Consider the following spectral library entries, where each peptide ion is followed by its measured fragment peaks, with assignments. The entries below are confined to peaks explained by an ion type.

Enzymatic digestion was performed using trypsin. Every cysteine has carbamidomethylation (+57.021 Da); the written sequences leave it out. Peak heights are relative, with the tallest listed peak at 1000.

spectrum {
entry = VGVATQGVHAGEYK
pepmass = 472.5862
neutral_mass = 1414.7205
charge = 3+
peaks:
m=310.182;h=1000 [y2] / m=365.190;h=151 [internal GVHA] / m=486.237;h=177 [y9-NH3++] / m=496.238;h=326 [y4] / m=567.272;h=739 [y5] / m=686.339;h=190 [y6-H2O] / m=704.335;h=480 [y6] / m=803.403;h=140 [y7] /
m=860.415;h=833 [y8] / m=971.458;h=314 [y9-NH3] / m=1089.543;h=288 [y10] / m=1142.570;h=117 [y11-H2O] / m=1160.558;h=209 [y11]
}
ID confidence: high, 99%